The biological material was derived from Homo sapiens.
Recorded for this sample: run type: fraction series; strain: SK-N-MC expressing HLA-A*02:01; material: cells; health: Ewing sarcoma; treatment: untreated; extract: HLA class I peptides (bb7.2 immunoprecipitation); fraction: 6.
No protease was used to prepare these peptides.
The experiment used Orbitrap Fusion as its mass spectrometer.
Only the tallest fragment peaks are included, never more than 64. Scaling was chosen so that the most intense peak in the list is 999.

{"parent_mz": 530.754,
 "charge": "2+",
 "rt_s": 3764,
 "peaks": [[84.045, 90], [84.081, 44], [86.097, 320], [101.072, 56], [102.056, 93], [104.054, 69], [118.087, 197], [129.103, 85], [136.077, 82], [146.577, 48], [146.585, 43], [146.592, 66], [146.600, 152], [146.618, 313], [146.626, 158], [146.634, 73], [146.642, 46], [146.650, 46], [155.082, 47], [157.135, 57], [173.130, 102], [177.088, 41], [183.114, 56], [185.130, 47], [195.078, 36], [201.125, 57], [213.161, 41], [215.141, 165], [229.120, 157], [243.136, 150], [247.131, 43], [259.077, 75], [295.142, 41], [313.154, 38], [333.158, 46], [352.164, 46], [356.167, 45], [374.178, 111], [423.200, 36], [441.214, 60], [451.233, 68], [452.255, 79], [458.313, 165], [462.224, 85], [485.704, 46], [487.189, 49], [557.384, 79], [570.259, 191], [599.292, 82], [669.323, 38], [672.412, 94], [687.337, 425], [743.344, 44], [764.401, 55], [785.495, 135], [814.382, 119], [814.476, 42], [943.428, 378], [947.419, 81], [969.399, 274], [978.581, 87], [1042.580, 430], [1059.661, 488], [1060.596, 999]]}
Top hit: ELMPGASGAEV
Reliability: 0.99
Modified residues: none; Formula: C44H73N11O17S; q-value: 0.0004; Source protein: 26S proteasome regulatory subunit 8 (PSMC5, P62195); Protein positions: 349-359; Measured neutral mass: 1059.493 Da; Order not shown by the fragments: E1-L2, P4-A6, S7-G8
Fragment annotation: y8 (687.34), b10 (943.43), imm(L/I) (86.10), y1 (118.09), a2 (215.14), y2-18 (229.12), b2 (243.14), b9 (814.38), b3 (374.18), a1 (102.06), imm(E-18) (84.05), y5 (462.22), b6 (599.29), imm(M) (104.05), internal PGASGA (441.21), b3-18 (356.17), b8 (743.34), y2 (247.13), y8-18 (669.32), internal PGAS (313.15)
Probable second peptide in the scan: QM(+15.99)LDVAIRV (2+), giving y4 (458.31), y5 (557.38), y6 (672.41), y7 (785.50)